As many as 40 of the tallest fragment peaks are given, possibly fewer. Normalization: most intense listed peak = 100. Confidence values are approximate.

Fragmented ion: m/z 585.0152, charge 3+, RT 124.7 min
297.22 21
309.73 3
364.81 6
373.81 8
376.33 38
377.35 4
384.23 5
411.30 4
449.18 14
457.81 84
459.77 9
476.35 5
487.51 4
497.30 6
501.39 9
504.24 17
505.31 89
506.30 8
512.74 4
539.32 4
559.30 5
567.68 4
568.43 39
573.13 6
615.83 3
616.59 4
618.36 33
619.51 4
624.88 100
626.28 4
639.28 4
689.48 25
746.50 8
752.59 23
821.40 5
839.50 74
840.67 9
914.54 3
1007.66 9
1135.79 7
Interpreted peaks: 376.33 is y1+, 505.31 is y2+, 618.36 is y3+, 309.73 is y3++, 746.50 is y4+, 373.81 is y4++, 914.54 is y6+, 457.81 is y6++, 501.39 is y7++, 476.35 is b2+, 752.59 is b4+, 839.50 is b5+, 1007.66 is b7+, 504.24 is b7++, 1135.79 is b8+, 568.43 is b8++, 624.88 is b9++, 411.30 is b5-H2O++, 459.77 is b6-H2O++, 449.18 is y6-H2O++ or y6-NH3++, 506.30 is y2+ iso1, 619.51 is y3+ iso1, 840.67 is b5+ iso1
Shortlist:
* (+229.16)-FVYLSPAQLEK(+229.16) - 0.99
Modifications: a TMT 6/10/11-plex tag on the N-terminus and a TMT 6/10/11-plex tag on K11; Chemical formula: C78[13C]8H135N15[15N]2O21; Cleavages seen: 7 of 10; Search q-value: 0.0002; Protein match: DDRGK domain (PAPYR_3674, A0ABQ8UM71); Position in protein: 256-266; Taxon: Paratrimastix pyriformis; Order not shown by the fragments: F1-V2, Y3-L4, P6-A7

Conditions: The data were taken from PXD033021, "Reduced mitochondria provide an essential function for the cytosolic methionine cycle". Organism(s): Paratrimastix pyriformis. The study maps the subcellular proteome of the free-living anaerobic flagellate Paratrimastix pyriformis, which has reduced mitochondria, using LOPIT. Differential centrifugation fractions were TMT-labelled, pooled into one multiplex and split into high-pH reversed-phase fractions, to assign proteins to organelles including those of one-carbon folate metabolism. Digest: trypsin. Note that the data were acquired on Orbitrap Fusion with CID fragmentation. Expect fragment mass errors of up to 0.5 m/z.